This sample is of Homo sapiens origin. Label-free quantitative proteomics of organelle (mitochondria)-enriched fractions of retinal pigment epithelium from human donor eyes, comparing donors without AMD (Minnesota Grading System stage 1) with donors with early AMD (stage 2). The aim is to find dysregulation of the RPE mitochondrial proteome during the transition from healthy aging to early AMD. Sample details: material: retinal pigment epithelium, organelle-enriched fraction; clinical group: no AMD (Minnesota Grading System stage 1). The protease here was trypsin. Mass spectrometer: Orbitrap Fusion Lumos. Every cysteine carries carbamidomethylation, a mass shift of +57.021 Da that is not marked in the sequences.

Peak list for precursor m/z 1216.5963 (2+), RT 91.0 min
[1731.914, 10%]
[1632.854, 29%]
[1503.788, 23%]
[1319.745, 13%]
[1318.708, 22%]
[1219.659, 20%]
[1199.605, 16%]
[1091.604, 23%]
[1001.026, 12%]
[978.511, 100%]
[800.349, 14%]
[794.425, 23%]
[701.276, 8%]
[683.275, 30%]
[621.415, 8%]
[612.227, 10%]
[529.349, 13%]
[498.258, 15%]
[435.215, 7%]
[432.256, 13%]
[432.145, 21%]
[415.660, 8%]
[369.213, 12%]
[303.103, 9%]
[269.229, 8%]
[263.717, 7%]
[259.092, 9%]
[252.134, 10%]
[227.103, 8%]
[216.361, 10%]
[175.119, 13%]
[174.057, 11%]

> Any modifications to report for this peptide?
Yes, it bears acetylation on the N-terminus.

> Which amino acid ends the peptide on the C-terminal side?
Arginine, i.e. R.

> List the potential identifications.
(ac)-MEEPTAVEGQVQLPSPHQGSLR (0.99)

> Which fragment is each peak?
175.119  y1
432.256  y4
794.425  y7
978.511  y9
1091.604  y10
1219.659  y11
1318.708  y12
1503.788  y14
1632.854  y15
1731.914  y16
1001.026  y19^2+
174.057  b1
303.103  b2
432.145  b3
701.276  b6
800.349  b7
612.227  b5-18
683.275  b6-18
227.103  EP internal
259.092  EE internal
369.213  PTAV internal
498.258  PTAVE internal

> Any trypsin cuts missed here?
It has none.

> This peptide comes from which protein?
Transmembrane protein 169 (TMEM169, Q96HH4), residues 1 to 22.

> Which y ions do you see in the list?
y1, y4, y7, y9, y10, y11, y12, y14, y15, y16 and y19.